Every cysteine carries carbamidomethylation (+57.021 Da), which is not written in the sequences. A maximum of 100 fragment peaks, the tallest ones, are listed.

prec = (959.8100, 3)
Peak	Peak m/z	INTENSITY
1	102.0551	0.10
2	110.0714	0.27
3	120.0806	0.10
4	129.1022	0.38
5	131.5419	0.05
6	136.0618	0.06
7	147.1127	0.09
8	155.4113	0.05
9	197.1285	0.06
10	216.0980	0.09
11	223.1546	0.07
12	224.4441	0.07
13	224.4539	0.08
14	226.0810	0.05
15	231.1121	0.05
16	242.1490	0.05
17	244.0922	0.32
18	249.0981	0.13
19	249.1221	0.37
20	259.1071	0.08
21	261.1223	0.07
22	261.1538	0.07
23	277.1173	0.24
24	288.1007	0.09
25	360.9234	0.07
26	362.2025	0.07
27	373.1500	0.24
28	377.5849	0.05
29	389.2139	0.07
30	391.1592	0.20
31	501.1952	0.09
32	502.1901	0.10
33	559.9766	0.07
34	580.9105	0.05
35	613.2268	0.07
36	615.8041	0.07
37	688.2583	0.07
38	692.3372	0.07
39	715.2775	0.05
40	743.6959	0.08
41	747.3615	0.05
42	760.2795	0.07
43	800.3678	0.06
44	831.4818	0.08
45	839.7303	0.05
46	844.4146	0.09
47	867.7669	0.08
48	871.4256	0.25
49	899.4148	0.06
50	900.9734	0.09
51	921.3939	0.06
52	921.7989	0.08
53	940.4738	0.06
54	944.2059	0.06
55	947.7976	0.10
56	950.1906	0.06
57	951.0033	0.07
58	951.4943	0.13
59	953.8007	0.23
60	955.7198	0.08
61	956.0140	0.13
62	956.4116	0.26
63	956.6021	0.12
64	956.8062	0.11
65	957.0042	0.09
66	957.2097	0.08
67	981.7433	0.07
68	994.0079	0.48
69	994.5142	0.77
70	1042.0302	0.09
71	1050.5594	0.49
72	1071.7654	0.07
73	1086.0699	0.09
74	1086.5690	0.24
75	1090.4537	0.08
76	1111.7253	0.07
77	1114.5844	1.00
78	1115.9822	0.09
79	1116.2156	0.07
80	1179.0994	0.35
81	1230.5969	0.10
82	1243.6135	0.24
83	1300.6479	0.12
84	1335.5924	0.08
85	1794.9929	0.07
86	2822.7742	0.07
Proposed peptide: EFNEEGALSVLQQFKESDLSHVQNK picked at isotope +1
Probability correct: 90%
Modifications: none
Backbone bonds with an ion: 13 of 24
From protein: Heterogeneous nuclear ribonucleoprotein R (HNRNPR, O43390)
Location: 70-94
Taxon: Homo sapiens
Order not shown by the fragments: E1-F2, S9-V10, Q12-S17, D18-V22
What each peak is:
| m/z | ion |
|---|---|
| 102.0551 | a1 |
| 110.0714 | H immonium |
| 120.0806 | F immonium |
| 129.1022 | y1-H2O |
| 147.1127 | y1 |
| 216.0980 | NE-CO internal |
| 226.0810 | NE-H2O internal |
| 242.1490 | LQ internal |
| 244.0922 | NE internal |
| 249.1221 | a2 |
| 259.1071 | b2-H2O |
| 261.1538 | y2 |
| 277.1173 | b2 |
| 373.1500 | b3-H2O |
| 389.2139 | y3 |
| 391.1592 | b3 |
| 502.1901 | b4-H2O |
| 688.2583 | b6-H2O |
| 760.2795 | b7-NH3 |
| 844.4146 | y14++ |
| 900.9734 | y15++ |
| 940.4738 | y8 |
| 953.8007 | prec-NH3+++ |
| 994.0079 | y17++ |
| 994.5142 | y17++ M+1 |
| 1042.0302 | y18-NH3++ |
| 1050.5594 | y18++ |
| 1086.0699 | y19++ |
| 1086.5690 | y19++ M+1 |
| 1114.5844 | y20++ |
| 1179.0994 | y21++ |
| 1243.6135 | y22++ |
| 1300.6479 | y23++ |

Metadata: Material from Homo sapiens was analysed. Experimental condition: strain: K562; material: nuclei; treatment: UV crosslinking; dose: 0.4 J/cm2 UVC; extract: serial poly(A) RNA interactome capture; method: nanoLC-MS/MS Q Exactive Plus, data-dependent; fraction: strong anion exchange pH 3. Digestion protease: trypsin. The experiment used HCD for fragmentation.